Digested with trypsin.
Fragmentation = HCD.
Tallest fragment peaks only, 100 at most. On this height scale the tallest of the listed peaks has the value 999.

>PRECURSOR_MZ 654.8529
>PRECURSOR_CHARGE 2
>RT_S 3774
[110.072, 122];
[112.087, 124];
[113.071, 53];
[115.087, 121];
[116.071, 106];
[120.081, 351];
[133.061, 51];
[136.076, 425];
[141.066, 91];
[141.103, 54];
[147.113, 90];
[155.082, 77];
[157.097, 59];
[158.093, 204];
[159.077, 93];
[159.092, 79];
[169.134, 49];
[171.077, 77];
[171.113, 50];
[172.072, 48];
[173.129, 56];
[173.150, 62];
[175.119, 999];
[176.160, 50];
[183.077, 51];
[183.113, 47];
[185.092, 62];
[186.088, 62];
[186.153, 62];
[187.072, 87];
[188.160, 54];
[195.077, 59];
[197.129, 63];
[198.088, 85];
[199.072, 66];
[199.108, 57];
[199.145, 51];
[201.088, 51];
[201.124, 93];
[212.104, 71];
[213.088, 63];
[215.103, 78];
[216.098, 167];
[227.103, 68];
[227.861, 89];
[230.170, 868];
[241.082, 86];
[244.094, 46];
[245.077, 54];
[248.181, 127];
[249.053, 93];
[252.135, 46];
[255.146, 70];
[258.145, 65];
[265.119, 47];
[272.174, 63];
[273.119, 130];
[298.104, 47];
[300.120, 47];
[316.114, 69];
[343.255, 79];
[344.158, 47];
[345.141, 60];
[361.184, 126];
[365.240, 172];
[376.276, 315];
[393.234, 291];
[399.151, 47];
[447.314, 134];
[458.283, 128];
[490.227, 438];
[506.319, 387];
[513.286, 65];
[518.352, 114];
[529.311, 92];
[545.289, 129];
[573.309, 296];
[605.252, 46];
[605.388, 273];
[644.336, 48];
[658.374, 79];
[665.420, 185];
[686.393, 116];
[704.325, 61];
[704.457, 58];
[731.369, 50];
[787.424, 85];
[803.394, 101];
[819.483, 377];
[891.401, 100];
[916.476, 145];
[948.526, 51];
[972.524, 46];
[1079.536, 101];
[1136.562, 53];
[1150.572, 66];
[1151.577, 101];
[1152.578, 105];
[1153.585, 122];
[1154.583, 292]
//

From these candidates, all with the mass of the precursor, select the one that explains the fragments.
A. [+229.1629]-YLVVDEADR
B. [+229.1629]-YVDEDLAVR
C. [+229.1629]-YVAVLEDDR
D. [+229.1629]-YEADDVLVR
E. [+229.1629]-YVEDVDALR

A, i.e. [+229.1629]-YLVVDEADR.

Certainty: near certain
Ions assigned:
ion	m/z
R-17 immonium	112.087
Y immonium	136.076
y1-17	158.093
y1	175.119
cleaved tag	230.170
y2-17	273.119
internal-DEA-18	298.104
internal-DEA	316.114
y3-17	344.158
y3	361.184
a1	365.240
b1	393.234
y4	490.227
b2	506.319
y5	605.252
b3	605.388
y6	704.325
b4	704.457
y7	803.394
b5	819.483
y8	916.476
b6	948.526